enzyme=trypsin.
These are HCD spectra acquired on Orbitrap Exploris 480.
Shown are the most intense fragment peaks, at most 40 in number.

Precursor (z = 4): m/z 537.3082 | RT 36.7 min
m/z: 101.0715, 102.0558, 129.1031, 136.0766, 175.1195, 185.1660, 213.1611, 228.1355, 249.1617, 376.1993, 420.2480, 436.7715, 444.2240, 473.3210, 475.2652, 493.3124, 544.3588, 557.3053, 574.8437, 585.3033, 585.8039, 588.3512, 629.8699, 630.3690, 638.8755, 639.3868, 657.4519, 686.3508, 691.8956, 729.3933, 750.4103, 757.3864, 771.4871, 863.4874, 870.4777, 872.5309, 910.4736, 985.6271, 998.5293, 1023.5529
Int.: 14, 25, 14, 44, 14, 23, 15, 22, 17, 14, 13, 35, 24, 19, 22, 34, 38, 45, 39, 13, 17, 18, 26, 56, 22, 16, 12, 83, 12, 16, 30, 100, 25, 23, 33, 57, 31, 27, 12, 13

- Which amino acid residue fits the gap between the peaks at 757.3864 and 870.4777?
  That is a gap of 113.0913, so it matches leucine or isoleucine (L/I) (residue mass 113.0841).

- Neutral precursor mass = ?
  From (m/z − 1.00728) × 4 we get 2145.204 Da.

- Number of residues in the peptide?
  It has 19 residues.

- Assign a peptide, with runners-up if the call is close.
  RGETLEALQYLTNLAVAKR (0.99)

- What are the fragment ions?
  757.3864 (b7+); 686.3508 (b6+); 872.5309 (y8+); 630.3690 (y11-NH3++); 557.3053 (b5+); 136.0766 (immonium Y); 574.8437 (y10++); 544.3588 (y5+); 436.7715 (y8++); 493.3124 (y9++); 870.4777 (b8+); 985.6271 (y9+); 629.8699 (y11-H2O++); 102.0558 (immonium E); 771.4871 (y7+); 444.2240 (b4+); 638.8755 (y11++); 228.1355 (int. NL); 473.3210 (y4+); 729.3933 (a7+); 101.0715 (immonium Q); 175.1195 (y1+); 998.5293 (b9+)

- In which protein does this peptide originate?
  RNA-binding protein KhpB (khpB, A0A8S0W1S5), residues 107 to 125.